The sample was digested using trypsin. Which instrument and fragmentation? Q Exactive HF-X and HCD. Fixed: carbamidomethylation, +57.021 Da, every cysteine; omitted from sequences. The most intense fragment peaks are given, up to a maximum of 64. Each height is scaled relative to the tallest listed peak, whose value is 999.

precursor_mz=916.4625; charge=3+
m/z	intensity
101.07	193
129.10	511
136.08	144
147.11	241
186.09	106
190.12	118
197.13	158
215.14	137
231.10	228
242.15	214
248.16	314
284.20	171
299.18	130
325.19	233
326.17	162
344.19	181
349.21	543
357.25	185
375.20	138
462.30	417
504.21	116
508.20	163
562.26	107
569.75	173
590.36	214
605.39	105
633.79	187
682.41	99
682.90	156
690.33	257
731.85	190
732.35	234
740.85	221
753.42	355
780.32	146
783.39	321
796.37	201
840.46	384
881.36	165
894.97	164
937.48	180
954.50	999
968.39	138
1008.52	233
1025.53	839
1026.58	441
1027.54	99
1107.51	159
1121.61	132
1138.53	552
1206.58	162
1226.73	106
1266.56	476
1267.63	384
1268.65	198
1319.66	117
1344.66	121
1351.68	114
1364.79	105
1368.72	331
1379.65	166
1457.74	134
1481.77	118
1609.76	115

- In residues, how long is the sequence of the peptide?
  It has 24 residues.

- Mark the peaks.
  147.11 y1 +K, 248.16 y2 +T, 349.21 y3 +T, 462.30 y4 +L, 590.36 y5 +Q, 753.42 y6 +Y, 840.46 y7 +S, 954.50 y8 +N, 1368.72 y12, 780.32 b6, 881.36 b7 +T, 968.39 b8 +S, 569.75 b10^2+ +GI, 1266.56 b11 +Q, 633.79 b11^2+, 1379.65 b12 +L, 690.33 b12^2+, 740.85 b13^2+ +T, 1609.76 b14 +E, 129.10 y1-H2O, 937.48 y8-NH3, 1121.61 y10-NH3, 1351.68 y12-NH3, 504.21 b9-H2O^2+, 731.85 b13-H2O^2+, 732.35 b13-NH3^2+, 796.37 b14-H2O^2+, 186.09 int(AN), 197.13 int(LT-H2O), 215.14 int(LT), 231.10 int(ET), 242.15 int(IQ), 299.18 int(GIQ), 326.17 int(LTE-H2O), 344.19 int(LTE), 101.07 imm Q, 136.08 imm Y

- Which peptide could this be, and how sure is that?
  KYEDDETSGIQLTELANSYQLTTK, 99%
Looks chimeric with: IVALAHASNVLGTINPIK (2+, m/z 916.06): 284.20 b3, 357.25 y3, 605.39 b6, 1226.73 y12